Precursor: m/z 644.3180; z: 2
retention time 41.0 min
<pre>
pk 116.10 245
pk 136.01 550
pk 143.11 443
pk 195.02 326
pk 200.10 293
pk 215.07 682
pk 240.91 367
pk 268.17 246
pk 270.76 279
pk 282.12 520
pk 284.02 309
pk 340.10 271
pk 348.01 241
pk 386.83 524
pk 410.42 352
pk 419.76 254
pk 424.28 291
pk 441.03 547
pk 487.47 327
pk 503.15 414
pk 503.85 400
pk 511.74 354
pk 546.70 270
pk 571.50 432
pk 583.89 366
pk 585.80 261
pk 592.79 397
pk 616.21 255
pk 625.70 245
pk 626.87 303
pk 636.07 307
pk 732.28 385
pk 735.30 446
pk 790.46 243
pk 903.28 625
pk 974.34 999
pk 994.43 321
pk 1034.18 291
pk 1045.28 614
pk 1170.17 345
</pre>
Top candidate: EIAAGNNDLSQR [0.90]
Modifications: none
Elemental formula: C51H86N18O21
Share of listed intensity explained: 24%
Backbone bonds with an ion: 5 of 11
Source protein: Methyl-accepting chemotaxis protein (H16_B0233, Q0K4P0)
Location: 288-299
Protein's organism: Cupriavidus necator
Precursor neutral mass: 1286.621 Da
Residues the ladder does not order: E1-I2, G5-N6, N7-D8, L9-R12
Matched peaks:
a2 215.07
y4 503.15
y6 732.28
y8 903.28
y9 974.34
y10 1045.28

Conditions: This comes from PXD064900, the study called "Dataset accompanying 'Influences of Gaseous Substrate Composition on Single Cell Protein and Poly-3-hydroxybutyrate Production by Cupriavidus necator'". The sample originates from Cupriavidus necator H16. Digestion was done with trypsin. The mass spectrometer used for acquisition was Orbitrap Fusion Lumos. Expect fragment mass errors of up to 0.5 m/z.